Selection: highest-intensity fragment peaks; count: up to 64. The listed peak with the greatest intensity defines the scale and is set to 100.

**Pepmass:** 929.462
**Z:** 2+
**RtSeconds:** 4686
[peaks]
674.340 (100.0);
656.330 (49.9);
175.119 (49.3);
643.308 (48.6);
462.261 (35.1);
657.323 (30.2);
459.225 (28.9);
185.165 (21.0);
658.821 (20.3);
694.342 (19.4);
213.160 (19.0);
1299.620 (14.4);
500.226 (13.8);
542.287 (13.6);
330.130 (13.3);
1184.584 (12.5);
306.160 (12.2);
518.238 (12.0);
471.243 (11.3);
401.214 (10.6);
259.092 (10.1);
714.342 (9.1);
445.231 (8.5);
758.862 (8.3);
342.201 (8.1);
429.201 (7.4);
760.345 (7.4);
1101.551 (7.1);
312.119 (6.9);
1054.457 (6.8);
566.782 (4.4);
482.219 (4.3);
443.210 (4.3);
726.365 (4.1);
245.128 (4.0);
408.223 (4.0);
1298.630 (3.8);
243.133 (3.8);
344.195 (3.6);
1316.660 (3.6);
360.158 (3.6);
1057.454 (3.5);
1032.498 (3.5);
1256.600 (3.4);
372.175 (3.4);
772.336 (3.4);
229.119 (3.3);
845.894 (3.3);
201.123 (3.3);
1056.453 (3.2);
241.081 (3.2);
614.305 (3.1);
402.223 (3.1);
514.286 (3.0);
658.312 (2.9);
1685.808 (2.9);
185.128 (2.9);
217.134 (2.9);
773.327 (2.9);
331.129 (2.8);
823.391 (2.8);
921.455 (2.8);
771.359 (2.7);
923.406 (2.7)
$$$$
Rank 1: VIEEAPSPFVDPDMRR - very high
Modified residues: none
Intensity explained: 81%
Cleavages seen: 8 of 15
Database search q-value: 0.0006
From protein: Propionyl-CoA carboxylase alpha chain, mitochondrial (NEMVEDRAFT_v1g171935, A7SLP5)
Residues: 274-289
Measured neutral mass: 1856.909 Da
Peak labels: y1 = 175.119, y3 = 462.261, y5 = 674.340, y9^2 = 566.782, y11 = 1316.660, y11^2 = 658.821, y12^2 = 694.342, y13^2 = 758.862, y14^2 = 823.391, b2 = 213.160, b3 = 342.201, b4 = 471.243, b5 = 542.287, b7 = 726.365, b11 = 1184.584, y3-17 = 445.231, y5-18 = 656.330, y5-17 = 657.323, y6-18 = 771.359, y6-17 = 772.336, y11-18 = 1298.630, y11-17 = 1299.620, a2 = 185.165, a5 = 514.286, int. PF-28 = 217.134, int. EE-18 = 241.081, int. IE = 243.133, int. PF = 245.128, int. EE = 259.092, int. EEA-18 = 312.119, int. EEA = 330.130, int. PFV = 344.195, int. IEE = 372.175, int. PFVD = 459.225, int. PDMR = 500.226, int. PSPFVD = 643.308

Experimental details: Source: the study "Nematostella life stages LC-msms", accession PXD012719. Taxon: Nematostella vectensis. The digestion used trypsin. Instrument: Q Exactive (fragmentation by HCD).